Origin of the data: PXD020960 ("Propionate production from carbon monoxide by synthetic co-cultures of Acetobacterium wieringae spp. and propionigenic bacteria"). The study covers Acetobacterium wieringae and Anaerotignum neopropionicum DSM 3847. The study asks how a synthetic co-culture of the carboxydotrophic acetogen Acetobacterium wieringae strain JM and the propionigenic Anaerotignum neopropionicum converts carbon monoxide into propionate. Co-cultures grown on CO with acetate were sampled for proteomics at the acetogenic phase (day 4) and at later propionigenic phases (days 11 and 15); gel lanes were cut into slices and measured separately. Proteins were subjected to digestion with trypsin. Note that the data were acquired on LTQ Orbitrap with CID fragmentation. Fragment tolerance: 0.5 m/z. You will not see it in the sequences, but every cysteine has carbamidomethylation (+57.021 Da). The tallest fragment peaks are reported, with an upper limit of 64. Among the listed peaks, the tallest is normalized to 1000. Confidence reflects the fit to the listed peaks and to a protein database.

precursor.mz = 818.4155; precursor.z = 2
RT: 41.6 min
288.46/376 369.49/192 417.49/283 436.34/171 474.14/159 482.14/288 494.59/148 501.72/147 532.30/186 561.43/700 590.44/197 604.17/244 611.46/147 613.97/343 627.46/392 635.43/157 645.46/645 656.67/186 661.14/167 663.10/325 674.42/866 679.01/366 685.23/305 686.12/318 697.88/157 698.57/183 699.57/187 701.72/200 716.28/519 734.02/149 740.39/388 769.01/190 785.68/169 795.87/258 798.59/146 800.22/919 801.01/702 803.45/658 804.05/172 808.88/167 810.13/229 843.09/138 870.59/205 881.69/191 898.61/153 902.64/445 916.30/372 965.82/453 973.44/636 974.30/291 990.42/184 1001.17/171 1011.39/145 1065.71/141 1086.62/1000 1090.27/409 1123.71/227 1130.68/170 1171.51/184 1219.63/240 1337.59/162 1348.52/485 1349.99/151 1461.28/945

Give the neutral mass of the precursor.
Subtract 1.00728 from the m/z and multiply the result by 2: 1634.816 Da.

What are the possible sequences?
SFDSIIAVEQEEIR
Conf.: 99%

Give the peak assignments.
y2 288.46 | y3 417.49 | b5-H2O 532.30 | a6 635.43 | b6-H2O 645.46 | b6 663.10 | y5 674.42 | b7-H2O 716.28 | y6 803.45 | y7 902.64 | y8 973.44 | y8 13C 974.30 | y9 1086.62 | b11 1219.63 | b12 1348.52

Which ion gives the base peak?
Ion: y9. m/z: 1086.62. Corresponds to the last 9 residues (IAVEQEEIR), charge 1+.